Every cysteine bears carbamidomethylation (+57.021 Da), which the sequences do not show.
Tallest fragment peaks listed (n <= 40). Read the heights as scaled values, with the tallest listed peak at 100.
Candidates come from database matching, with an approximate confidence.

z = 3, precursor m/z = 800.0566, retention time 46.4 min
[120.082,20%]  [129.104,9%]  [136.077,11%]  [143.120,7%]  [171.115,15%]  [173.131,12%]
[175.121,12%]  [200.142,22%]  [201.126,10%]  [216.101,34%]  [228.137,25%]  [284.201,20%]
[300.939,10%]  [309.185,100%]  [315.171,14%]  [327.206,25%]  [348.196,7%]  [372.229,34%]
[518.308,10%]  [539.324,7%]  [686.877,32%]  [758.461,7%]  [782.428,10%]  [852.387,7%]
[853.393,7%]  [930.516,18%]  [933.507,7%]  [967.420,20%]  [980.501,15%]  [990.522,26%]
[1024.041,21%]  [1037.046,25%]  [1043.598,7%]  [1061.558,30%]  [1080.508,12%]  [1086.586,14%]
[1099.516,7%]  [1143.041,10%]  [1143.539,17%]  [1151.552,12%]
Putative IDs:
1. ISDGENEYIHTDGGYVYLPAGK | 60%
Measured neutral mass: 2397.148 Da
What each peak is: Y immonium = 136.077, a2 = 173.131, b2 = 201.126, y4 = 372.229, y20++ = 1099.516, y21++ = 1143.041, y21++ 13C = 1143.539

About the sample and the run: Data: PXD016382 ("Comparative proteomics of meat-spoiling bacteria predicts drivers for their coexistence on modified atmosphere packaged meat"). Experimental condition: material: bacterial cells; medium: meat simulation medium; time: exponential growth phase. Peptides were produced with trypsin as the protease. The fragmentation method was HCD, and the measurements were made on Q Exactive HF-X.